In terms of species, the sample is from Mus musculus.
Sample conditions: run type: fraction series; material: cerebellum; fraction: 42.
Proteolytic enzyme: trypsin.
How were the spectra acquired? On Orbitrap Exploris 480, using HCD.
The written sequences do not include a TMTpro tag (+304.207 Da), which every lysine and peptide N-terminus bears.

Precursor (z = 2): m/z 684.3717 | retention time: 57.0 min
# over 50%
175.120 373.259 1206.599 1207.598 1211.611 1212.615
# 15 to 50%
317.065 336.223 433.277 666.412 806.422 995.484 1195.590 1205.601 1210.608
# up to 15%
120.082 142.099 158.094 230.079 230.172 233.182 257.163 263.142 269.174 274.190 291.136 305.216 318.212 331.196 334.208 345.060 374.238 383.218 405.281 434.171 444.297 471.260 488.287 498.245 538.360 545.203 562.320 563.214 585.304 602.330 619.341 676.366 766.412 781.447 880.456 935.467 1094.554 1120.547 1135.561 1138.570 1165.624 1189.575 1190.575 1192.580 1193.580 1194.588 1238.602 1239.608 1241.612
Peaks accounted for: 175.12 is y1 | 274.19 is y2 | 373.26 is y3 | 488.29 is y4 | 602.33 is y5 | 806.42 is y7 | 935.47 is y8 | 433.28 is b1 | 562.32 is b2 | 619.34 is b3 | 766.41 is b4 | 880.46 is b5 | 995.48 is b6 | 1094.55 is b7 | 158.09 is y1-NH3 | 257.16 is y2-NH3 | 471.26 is y4-NH3 | 585.30 is y5-NH3 | 405.28 is a1 | 434.17 is int GFND | 120.08 is imm F | 305.22 is tag ion
Proposed peptide: QEGFNDVVR
Probability: 0.99
Modified residues: only the fixed ones
Calculated monoisotopic mass: 1366.7166 Da
Bond coverage: 8 of 8
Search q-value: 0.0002
Source protein: Glutamyl-tRNA(Gln) amidotransferase subunit A, mitochondrial (Qrsl1, Q9CZN8)
Residues: 362-370
Organism: Mus musculus
Order taken from the database: none